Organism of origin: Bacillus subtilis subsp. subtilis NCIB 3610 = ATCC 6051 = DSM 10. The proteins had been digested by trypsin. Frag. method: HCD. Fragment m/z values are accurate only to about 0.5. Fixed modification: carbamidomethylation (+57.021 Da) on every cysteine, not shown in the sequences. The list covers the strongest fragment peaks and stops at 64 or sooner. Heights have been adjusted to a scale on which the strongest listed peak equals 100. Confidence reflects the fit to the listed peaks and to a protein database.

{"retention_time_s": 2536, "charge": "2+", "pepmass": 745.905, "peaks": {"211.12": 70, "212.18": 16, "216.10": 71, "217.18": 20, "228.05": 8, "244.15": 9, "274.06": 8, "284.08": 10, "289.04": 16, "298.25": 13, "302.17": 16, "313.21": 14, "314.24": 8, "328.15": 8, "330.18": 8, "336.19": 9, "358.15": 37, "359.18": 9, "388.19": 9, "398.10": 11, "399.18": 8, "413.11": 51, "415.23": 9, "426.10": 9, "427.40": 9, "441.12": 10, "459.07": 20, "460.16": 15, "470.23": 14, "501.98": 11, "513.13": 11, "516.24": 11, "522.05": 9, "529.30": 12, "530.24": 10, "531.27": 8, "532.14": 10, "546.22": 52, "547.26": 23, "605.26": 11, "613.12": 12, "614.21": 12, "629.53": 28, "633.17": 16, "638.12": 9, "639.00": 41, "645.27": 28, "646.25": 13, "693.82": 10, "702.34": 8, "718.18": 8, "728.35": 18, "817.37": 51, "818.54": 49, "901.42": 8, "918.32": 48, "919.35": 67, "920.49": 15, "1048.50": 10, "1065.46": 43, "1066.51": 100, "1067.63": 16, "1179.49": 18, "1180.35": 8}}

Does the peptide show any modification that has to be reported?
No, none to report.

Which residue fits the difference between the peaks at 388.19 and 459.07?
The separation is 70.88, consistent with alanine (A) at residue mass 71.04.

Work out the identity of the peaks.
b2 (216.10), y3 (289.04), b3 (313.21), y4 (388.19), a4 (398.10), b4 (426.10), y5-H2O (441.12), y5 (459.07), y6 (546.22), y6 iso1 (547.26), y7 (645.27), y14²⁺ (702.34), y8-H2O or b7-NH3 (728.35), y9 (817.37), y10-NH3 (901.42), y10 (918.32), y11-NH3 (1048.50), y11 (1065.46)

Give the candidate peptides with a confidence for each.
SQPLFTATVSAVGGR
Reliability: firm

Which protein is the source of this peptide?
Organic hydroperoxide resistance protein OhrA (ohrA, O34762), residues 2 to 16.

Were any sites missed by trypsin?
None.

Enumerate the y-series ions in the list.
y3, y4, y5, y6, y7, y9, y10, y11 and y14.